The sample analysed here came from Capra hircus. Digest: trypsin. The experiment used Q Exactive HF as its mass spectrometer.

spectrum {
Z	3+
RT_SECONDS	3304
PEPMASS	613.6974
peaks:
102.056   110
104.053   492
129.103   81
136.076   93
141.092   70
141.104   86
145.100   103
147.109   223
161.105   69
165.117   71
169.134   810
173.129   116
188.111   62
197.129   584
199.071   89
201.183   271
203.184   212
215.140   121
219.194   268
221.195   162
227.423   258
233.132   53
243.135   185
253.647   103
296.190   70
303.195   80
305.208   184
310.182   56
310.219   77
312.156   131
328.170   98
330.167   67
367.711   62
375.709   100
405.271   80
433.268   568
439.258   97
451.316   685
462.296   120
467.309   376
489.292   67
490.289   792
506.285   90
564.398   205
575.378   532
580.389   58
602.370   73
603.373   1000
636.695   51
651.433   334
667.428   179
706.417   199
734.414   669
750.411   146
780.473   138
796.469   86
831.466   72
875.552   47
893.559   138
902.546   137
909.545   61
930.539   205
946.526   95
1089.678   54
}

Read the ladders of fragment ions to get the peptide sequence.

The precursor has m/z 613.6974 and charge 3+, which gives a neutral mass of 1838.070 Da.

y-ion series, C-terminus onward, starting at 19.018 (water plus a proton):
y1 451.316: +432.298 = K(+304.21)
y2 564.398: +113.082 = L/I
y3 651.433: +87.035 = S
y4 780.473: +129.040 = E
y5 893.559: +113.086 = L/I
y7 1089.678: +196.119 = a gap, perhaps P + V
From the final y ion to the full peptide (MH+): 749.40 = a gap that this step does not resolve

b ions: N-terminus first, starting mass one proton (1.007):
b1 433.268: +432.261 = Q with the terminal +304.21
b2 490.289: +57.021 = G
b3 603.373: +113.084 = L/I
b4 750.411: +147.038 = M(+15.99)
b6 946.526: +196.115 = a gap, perhaps P + V

These steps get as far as [+304.2054]-QGLM[+15.9949][gap 196.115]LESLK[+304.2054], leaving the gaps open. Leu and Ile weigh the same, so both are written L.

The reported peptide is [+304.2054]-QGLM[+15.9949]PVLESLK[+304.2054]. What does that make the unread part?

PV accounts for the 196.115 gap (calc. 196.121).
Calculated mass 1838.080 Da; observed 1838.070 Da.

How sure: 0.99
Marked peaks:
  603.373 b_3
  169.134 internal PV-CO
  490.289 b_2
  451.316 y_1
  197.129 internal PV
  433.268 b_1
  575.378 a_3
  104.053 imm(M)
  651.433 y_3
  564.398 y_2
  243.135 internal LE
  305.208 whole tag
  750.411 b_4
  780.473 y_4
  893.559 y_5
  312.156 internal LES-H2O
  215.140 internal LE-CO
  462.296 a_2
  102.056 imm(E)
  946.526 b_6
  405.271 a_1
  330.167 internal LES
  1089.678 y_7
  875.552 y_5-H2O